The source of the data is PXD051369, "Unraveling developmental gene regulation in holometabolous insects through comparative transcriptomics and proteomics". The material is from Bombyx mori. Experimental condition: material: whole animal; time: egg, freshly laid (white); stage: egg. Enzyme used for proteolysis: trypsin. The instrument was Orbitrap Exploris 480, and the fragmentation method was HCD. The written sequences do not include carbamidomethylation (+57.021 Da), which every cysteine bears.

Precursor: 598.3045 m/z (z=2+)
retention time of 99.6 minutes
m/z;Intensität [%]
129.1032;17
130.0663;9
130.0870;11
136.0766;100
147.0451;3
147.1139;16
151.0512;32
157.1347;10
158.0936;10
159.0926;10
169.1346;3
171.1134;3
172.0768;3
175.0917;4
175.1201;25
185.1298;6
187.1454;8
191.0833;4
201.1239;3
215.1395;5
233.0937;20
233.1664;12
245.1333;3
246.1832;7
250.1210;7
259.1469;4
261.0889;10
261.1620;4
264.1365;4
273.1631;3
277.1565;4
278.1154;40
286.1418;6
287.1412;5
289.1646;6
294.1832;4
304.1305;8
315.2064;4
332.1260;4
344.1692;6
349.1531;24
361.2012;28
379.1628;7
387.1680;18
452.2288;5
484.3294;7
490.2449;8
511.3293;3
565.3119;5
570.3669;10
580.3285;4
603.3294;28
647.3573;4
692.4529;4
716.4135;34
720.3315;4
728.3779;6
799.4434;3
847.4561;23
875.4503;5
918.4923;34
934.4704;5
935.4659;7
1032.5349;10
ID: YNAMILEWR
Conf.: 0.99
Other candidates: n/a
Theoretical neutral mass: 1194.5856 Da
Error: +7.4 ppm
Source protein: DNA damage-binding protein 1 (A0A8R2AJ91)
Protein positions: 84-92
Species: Bombyx mori
Precursor neutral mass: 1194.594 Da
Residues whose order the peaks leave open: none
Interpreted peaks: 136.0766 [imm Y], 278.1154 [b2], 918.4923 [y7], 716.4135 [y5], 361.2012 [y2], 603.3294 [y4], 175.1201 [y1], 349.1531 [b3], 847.4561 [y6], 261.0889 [b2-NH3], 159.0926 [imm W], 158.0936 [y1-NH3], 1032.5349 [y8], 490.2449 [y3], 250.1210 [a2], 332.1260 [b3-NH3], 245.1333 [internal MI]